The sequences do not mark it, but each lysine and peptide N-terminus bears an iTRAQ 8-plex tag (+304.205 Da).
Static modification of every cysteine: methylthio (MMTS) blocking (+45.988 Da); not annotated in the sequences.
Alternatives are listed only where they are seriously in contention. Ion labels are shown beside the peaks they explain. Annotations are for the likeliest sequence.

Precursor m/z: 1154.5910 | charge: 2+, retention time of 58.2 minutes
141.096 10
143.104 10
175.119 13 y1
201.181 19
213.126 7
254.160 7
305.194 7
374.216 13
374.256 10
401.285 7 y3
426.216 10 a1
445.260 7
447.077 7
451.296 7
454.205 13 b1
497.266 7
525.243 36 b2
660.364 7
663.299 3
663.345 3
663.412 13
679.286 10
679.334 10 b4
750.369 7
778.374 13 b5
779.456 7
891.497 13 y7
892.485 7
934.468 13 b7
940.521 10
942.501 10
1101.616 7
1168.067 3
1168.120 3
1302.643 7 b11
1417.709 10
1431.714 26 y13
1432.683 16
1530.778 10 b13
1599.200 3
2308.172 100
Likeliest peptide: CAPGVVGPAEADIDFDIIR 0.99
Mods: only the fixed ones; Formula: C94[13C]7H162N25[15N]O31S2; Monoisotopic mass: 2307.1546 Da; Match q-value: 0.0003; Species: Homo sapiens; Order not shown by the fragments: P3-G4, P8-A11, D14-D16

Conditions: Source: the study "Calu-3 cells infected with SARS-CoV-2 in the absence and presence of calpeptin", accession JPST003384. Sample species: Homo sapiens. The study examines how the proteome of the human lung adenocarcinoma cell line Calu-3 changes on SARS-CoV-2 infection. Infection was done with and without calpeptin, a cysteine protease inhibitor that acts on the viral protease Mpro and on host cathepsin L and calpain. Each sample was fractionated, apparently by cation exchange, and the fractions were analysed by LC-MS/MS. The sample: strain: Calu-3; material: cells. Cleavage enzyme: trypsin. Acquisition instrument: TripleTOF 5600.